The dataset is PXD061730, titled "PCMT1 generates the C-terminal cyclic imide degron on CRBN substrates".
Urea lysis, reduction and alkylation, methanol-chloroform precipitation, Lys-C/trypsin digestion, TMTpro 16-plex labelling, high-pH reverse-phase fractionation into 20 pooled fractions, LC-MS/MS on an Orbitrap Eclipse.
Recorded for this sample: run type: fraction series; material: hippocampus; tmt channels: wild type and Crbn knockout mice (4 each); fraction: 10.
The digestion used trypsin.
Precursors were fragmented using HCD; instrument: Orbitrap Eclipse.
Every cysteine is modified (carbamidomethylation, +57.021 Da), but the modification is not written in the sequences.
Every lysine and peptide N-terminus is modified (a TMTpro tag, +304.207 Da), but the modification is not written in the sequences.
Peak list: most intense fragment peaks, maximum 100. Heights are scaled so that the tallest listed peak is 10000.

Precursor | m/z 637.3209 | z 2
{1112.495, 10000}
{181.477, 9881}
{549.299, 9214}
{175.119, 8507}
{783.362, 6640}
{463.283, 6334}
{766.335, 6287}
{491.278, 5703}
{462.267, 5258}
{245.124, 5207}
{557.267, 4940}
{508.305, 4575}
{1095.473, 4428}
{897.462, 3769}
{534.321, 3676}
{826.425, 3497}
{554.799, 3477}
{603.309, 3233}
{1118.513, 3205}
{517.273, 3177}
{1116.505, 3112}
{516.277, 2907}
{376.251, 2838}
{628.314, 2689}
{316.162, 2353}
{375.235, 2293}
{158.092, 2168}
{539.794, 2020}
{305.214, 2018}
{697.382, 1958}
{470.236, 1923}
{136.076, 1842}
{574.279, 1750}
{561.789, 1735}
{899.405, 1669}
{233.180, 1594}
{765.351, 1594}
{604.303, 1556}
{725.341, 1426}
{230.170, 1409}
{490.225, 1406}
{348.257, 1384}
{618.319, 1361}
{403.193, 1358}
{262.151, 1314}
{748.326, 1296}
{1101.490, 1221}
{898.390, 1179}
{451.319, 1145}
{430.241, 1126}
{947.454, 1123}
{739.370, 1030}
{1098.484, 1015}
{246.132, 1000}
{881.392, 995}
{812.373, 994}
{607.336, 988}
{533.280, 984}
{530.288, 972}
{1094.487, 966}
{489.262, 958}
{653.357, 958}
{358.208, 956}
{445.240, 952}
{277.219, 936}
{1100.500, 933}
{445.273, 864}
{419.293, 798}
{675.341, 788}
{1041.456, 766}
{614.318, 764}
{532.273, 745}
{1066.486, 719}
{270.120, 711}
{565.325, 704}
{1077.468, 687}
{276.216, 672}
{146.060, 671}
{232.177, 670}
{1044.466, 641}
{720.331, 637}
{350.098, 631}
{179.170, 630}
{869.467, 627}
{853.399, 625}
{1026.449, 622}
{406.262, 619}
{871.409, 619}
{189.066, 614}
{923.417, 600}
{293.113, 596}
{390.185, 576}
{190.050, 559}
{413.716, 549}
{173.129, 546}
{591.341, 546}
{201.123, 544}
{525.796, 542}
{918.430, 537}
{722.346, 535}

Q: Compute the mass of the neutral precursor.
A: Mass (neutral) 1272.627 Da, computed as (m/z − 1.00728) × 2.

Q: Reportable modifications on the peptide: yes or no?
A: Yes. To report: oxidation on M4.

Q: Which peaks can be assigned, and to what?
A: {"175.119": "y1 +R", "262.151": "y2 +S", "549.299": "y5 +VST", "898.390": "y8 +SDM(ox)", "376.251": "b1 +A", "463.283": "b2 +S", "725.341": "b4 +DM(ox)", "158.092": "y1-NH3", "245.124": "y2-NH3", "532.273": "y5-NH3", "445.273": "b2-H2O", "348.257": "a1", "628.314": "prec-H2O 2+", "305.214": "whole tag"}

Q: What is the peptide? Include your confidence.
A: ASDM(ox)VSTSR, probable, 95%

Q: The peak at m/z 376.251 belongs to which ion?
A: Ion b1 is the peak at m/z 376.251: the first residue (A), charge 1+.

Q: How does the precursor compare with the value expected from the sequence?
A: The calculated m/z comes out at 637.3225, for an error of -2.5 ppm.